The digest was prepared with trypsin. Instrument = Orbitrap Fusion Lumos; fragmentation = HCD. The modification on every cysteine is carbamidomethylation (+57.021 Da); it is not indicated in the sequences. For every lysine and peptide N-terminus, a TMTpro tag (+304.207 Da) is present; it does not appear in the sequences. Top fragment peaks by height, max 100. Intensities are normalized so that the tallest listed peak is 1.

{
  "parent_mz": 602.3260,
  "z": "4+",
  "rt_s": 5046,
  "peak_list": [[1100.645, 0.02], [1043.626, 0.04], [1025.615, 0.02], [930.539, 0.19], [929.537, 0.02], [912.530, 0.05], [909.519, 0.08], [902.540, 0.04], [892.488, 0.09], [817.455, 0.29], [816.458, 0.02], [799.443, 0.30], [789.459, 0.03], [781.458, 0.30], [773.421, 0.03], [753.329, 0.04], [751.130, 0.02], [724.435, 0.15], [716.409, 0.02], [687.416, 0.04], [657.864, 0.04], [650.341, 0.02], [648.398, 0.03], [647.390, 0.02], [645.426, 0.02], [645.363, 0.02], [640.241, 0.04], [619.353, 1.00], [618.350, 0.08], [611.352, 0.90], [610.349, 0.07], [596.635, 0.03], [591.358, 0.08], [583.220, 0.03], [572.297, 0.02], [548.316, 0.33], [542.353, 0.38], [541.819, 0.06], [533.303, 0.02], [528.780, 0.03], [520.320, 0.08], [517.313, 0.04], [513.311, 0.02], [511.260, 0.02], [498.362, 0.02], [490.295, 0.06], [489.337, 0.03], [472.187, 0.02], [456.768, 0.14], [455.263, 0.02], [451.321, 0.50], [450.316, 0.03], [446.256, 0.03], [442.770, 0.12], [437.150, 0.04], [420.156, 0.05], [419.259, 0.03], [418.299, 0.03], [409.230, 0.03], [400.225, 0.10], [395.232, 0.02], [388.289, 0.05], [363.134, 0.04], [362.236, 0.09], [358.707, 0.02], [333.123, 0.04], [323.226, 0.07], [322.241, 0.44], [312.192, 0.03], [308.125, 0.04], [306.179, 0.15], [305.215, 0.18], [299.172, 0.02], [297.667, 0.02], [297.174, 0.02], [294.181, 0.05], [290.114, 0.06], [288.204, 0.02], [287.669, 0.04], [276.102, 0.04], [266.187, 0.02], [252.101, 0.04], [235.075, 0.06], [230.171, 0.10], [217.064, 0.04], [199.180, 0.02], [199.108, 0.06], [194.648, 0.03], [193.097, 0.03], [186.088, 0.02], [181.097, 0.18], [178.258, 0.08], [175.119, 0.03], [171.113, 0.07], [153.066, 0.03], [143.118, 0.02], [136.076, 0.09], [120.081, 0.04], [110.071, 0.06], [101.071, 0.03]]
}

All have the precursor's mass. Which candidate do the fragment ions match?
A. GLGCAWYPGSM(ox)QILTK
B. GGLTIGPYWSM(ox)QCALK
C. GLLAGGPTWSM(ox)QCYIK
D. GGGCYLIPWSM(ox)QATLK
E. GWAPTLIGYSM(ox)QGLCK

E (GWAPTLIGYSM(ox)QGLCK).

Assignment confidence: 0.99
Marked peaks: 101.071: immonium Q | 136.076: immonium Y | 143.118: internal IG-CO | 171.113: internal IG | 181.097: internal PT-H2O | 186.088: internal QG | 199.108: internal PT | 217.064: internal SM(ox)-H2O | 235.075: internal SM(ox) | 276.102: internal M(ox)Q | 290.114: internal GYS-H2O | 294.181: internal PTL-H2O | 297.667: y2-NH3++ | 299.172: internal QGL | 305.215: tag ion | 306.179: y2++ | 308.125: internal GYS | 312.192: internal PTL | 333.123: internal M(ox)QG | 362.236: b1 | 363.134: internal SM(ox)Q | 420.156: internal SM(ox)QG | 451.321: y1 | 455.263: y5++ | 520.320: a2 | 528.780: y6++ | 548.316: b2 | 572.297: y7++ | 591.358: a3 | 611.352: y2 | 619.353: b3 | 645.363: internal PTLIGY | 716.409: b4 | 724.435: y3 | 781.458: y4 | 789.459: a5 | 799.443: b5-H2O | 817.455: b5 | 892.488: y5-NH3 | 902.540: a6 | 909.519: y5 | 912.530: b6-H2O | 930.539: b6 | 1025.615: b7-H2O | 1043.626: b7 | 1100.645: b8